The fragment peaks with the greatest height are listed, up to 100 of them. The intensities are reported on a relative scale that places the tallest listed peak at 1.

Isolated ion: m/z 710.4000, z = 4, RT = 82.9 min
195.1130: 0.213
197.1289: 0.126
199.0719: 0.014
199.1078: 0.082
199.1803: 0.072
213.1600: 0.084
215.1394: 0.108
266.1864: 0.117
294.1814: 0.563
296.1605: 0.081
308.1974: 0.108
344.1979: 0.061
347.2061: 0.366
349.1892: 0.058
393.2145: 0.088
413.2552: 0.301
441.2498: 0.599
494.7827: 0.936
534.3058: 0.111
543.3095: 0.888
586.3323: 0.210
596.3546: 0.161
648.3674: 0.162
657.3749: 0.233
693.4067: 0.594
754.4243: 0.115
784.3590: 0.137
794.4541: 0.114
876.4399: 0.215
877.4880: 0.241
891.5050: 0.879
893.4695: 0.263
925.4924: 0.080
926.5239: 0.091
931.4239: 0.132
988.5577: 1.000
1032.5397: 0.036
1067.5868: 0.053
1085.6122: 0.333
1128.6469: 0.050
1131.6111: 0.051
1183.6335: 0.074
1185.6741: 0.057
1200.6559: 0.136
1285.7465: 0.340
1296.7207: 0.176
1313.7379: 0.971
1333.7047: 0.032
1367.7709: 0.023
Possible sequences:
* QGPPRPPYPPLLPPVFPPPTPPPQVR (fairly confident, 90%)
Mods: none | Monoisotopic mass: 2837.5745 Da | Mass error: -1.3 ppm | Intensity explained: 86% | Backbone bonds with an ion: 10 of 25 | Protein: Cullin-4B (Cul4b, A2A432) | Taxon: Mus musculus
Marked peaks:
195.1130,int(PP)
197.1289,int(PV)
199.1078,int(PT)
294.1814,int(PPV)
296.1605,int(PPT)
308.1974,int(PPL)
344.1979,int(PVF)
347.2061,y6++
393.2145,int(PPPT)
441.2498,int(PPVF)
494.7827,y9++
534.3058,y10-H2O++
543.3095,y10++
596.3546,y5
648.3674,b12-H2O++
657.3749,b12++
693.4067,y6
754.4243,b14++
794.4541,y7
876.4399,b8-NH3
877.4880,b16++
891.5050,y8
893.4695,b8
988.5577,y9
1085.6122,y10
1183.6335,b11-NH3
1200.6559,b11
1285.7465,a12
1296.7207,b12-NH3
1313.7379,b12

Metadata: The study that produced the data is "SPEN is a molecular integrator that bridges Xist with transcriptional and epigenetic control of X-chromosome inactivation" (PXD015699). The biological source of the sample is Mus musculus. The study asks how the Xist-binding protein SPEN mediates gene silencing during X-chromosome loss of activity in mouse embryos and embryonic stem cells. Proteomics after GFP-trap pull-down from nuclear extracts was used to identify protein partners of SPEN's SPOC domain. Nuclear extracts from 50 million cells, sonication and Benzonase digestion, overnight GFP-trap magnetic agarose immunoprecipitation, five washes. Experimental condition: material: nuclear extract; extract: GFP-trap immunoprecipitate. Protein cleavage by trypsin. MS/MS on Q Exactive HF-X, fragmentation by HCD.